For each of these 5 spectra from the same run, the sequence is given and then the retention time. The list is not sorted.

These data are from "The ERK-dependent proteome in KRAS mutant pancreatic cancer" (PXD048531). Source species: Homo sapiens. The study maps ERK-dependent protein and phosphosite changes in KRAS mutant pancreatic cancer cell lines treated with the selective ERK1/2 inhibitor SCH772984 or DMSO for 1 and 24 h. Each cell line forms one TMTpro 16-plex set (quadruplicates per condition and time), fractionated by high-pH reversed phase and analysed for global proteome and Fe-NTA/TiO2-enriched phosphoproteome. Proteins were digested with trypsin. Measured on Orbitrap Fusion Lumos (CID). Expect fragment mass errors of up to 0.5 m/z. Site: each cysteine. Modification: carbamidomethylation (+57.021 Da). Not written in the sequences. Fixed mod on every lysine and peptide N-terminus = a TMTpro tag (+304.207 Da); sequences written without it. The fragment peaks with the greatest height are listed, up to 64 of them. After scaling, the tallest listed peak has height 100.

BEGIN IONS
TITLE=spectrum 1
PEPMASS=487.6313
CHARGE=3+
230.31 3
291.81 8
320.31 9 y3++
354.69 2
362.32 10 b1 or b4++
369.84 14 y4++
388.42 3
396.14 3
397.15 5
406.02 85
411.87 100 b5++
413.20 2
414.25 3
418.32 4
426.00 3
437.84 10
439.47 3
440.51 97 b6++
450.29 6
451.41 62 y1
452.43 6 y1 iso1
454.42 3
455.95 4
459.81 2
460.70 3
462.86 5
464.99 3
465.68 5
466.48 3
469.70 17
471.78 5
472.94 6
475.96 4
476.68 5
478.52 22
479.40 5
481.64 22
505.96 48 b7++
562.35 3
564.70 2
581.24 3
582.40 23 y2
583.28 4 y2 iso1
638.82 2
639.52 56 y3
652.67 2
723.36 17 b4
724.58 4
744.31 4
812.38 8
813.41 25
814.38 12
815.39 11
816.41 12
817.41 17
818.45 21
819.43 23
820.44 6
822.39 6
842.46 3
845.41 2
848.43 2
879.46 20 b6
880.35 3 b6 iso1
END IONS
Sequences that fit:
  GFTLVGMK: secure, 99%
Elution time: 84.7 minutes

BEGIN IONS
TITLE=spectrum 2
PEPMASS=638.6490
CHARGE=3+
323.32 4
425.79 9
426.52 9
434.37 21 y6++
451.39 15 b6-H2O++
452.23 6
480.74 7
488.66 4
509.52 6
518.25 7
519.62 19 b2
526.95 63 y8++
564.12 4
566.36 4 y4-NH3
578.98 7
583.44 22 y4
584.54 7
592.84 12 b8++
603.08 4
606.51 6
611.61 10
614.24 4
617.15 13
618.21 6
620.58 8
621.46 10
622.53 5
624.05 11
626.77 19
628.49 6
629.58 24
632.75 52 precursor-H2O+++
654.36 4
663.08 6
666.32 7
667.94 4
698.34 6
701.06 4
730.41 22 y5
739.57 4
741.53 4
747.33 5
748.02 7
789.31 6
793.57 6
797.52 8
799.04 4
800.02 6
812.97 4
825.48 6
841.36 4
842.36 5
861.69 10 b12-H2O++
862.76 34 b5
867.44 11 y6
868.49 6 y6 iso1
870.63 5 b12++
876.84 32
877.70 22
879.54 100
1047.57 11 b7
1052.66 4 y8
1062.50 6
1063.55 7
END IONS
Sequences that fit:
  TIPMDGQHFCFTR: secure, 99%
Elution time: 65.5 minutes

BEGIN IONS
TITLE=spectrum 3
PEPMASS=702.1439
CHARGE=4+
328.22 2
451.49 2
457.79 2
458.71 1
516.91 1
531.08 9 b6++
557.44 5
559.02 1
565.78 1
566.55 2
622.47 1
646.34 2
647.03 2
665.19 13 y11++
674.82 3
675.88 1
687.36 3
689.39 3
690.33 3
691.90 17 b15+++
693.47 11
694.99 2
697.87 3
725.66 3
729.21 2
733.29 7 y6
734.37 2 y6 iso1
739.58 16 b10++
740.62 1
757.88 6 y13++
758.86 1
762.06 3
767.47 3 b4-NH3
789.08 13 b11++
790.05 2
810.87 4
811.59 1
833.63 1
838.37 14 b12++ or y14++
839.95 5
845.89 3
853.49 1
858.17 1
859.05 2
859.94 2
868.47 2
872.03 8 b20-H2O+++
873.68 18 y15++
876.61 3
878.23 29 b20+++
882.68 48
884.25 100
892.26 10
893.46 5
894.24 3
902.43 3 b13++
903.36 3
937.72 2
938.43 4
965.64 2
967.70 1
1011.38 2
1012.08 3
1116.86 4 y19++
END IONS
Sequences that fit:
  LRPLFEACGEVVQIRPIFSNR: secure, 99%
Elution time: 103.7 minutes

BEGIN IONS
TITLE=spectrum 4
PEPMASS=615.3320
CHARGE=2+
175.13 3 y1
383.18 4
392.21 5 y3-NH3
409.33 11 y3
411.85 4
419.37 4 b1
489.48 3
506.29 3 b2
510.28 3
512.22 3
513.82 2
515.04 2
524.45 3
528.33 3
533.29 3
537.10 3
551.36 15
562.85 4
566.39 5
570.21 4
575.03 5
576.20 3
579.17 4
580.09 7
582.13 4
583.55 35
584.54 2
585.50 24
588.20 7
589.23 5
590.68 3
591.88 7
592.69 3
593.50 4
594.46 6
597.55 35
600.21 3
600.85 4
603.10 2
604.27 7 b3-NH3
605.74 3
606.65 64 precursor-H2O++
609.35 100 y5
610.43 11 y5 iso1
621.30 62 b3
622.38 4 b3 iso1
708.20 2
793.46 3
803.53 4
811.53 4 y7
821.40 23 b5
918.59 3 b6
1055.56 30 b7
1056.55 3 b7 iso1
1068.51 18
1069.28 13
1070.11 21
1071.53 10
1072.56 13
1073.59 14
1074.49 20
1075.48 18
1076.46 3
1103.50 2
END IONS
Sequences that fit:
  NSDSLPHR: secure, 99%
Elution time: 12.6 minutes

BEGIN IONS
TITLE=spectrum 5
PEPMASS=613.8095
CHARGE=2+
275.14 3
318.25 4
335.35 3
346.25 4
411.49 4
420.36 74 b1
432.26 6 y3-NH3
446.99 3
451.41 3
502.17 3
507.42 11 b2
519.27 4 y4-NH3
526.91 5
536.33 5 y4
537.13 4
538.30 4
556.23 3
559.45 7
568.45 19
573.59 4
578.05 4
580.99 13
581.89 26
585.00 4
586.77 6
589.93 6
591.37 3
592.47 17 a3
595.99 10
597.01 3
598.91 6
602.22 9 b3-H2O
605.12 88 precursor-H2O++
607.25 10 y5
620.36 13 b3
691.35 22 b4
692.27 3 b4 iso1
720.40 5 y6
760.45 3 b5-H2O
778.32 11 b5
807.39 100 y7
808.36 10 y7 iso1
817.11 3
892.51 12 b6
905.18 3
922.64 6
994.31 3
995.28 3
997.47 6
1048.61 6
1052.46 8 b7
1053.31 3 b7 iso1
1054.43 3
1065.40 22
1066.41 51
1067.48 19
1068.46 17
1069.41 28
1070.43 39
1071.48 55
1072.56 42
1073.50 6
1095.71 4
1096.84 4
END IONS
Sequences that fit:
  DSIASNCR: secure, 99%
Elution time: 15.5 minutes